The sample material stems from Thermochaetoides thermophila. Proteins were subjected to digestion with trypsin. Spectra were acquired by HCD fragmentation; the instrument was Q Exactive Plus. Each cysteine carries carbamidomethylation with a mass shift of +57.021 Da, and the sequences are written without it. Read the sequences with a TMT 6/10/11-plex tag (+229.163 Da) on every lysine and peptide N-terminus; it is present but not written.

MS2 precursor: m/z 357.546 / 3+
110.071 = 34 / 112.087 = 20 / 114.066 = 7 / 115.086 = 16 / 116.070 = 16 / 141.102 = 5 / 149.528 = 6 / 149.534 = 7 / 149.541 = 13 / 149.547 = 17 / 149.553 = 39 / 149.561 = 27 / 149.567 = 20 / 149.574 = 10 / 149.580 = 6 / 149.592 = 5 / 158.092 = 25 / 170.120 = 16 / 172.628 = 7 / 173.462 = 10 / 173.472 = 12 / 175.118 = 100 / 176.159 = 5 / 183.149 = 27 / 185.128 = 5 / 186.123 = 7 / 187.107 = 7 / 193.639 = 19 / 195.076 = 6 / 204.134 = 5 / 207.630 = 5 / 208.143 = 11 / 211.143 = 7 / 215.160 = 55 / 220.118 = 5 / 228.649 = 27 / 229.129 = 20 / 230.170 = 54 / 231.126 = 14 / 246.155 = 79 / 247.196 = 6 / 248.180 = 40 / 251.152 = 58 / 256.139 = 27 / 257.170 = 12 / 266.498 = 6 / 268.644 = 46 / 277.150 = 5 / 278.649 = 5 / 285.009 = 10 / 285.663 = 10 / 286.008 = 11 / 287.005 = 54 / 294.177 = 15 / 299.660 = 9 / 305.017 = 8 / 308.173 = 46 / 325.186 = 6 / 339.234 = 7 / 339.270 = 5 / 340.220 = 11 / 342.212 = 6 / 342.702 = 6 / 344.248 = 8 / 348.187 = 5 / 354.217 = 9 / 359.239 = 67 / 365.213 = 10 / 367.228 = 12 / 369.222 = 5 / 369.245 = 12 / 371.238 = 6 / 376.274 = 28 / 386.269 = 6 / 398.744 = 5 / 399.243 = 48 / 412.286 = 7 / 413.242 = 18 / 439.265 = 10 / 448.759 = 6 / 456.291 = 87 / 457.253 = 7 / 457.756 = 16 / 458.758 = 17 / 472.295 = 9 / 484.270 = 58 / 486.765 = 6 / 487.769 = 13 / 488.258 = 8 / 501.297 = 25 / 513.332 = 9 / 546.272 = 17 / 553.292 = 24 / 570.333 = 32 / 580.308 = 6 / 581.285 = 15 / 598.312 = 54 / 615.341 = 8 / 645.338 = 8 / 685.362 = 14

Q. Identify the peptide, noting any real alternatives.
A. RDNPIAR - firm, 99%

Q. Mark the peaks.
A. 112.087 [imm. R-NH3] | 158.092 [y1-NH3] | 175.118 [y1] | 183.149 [PI-CO internal] | 185.128 [IA internal] | 193.639 [b1++] | 211.143 [PI internal] | 228.649 [y4++] | 229.129 [y2-NH3] | 230.170 [cleaved tag] | 246.155 [y2] | 251.152 [b2++] | 299.660 [b3-NH3++] | 308.173 [b3++] | 325.186 [NPI internal] | 342.212 [y3-NH3] | 348.187 [b4-NH3++] | 359.239 [y3] | 386.269 [b1] | 413.242 [b5++] | 439.265 [y4-NH3] | 448.759 [b6++] | 456.291 [y4] | 484.270 [b2-NH3] | 501.297 [b2] | 570.333 [y5] | 598.312 [b3-NH3] | 615.341 [b3] | 685.362 [y6]

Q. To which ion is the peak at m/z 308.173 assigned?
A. That peak, m/z 308.173, is b3++: the first 3 residues (RDN), charge 2+.

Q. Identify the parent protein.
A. 2-oxoisovalerate dehydrogenase subunit alpha (CTHT_0043530, G0S8V2, Chaetomium thermophilum), residues 369 to 375.

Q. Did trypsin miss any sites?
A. 1, located after R1.